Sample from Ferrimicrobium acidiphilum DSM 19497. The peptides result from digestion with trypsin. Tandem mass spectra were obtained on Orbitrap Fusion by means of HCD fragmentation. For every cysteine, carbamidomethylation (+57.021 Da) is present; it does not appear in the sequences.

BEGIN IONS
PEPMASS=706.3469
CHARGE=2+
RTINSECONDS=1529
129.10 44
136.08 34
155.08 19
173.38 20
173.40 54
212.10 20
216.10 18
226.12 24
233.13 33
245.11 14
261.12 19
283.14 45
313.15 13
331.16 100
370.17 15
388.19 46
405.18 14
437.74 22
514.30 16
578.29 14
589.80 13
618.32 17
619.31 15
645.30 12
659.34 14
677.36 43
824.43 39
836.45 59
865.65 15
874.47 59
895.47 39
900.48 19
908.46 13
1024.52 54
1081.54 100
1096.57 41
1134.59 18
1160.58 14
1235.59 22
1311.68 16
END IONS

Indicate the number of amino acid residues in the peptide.
It has 15 residues.

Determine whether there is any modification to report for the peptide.
No, there is none to report.

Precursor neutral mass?
1410.679 Da [(m/z − 1.00728) × 2].

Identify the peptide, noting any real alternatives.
{"VKGGTAYFAEGPGAS": "98%"}

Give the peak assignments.
331.16 (y4), 388.19 (y5), 514.30 (b6), 677.36 (b7), 824.43 (b8), 895.47 (b9), 1024.52 (b10), 1081.54 (b11), 589.80 (b12^2+), 1235.59 (b13), 216.10 (y3-H2O), 313.15 (y4-H2O), 370.17 (y5-H2O), 659.34 (b7-H2O), 1160.58 (b12-H2O), 645.30 (b14-NH3^2+), 155.08 (int GP), 212.10 (int GPG), 226.12 (int PGA), 283.14 (int GPGA), 405.18 (int FAEG), 136.08 (Y immonium)

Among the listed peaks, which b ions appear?
b6, b7, b8, b9, b10, b11, b12 and b13.

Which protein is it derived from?
Periplasmic oligopeptide-binding protein (oppA, A0A0D8FXN5), residues 54 to 68.

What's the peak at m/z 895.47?
The ion at m/z 895.47 is b9, corresponding to the first 9 residues (VKGGTAYFA), charge 1+.

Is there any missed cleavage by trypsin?
n = 1; after K2.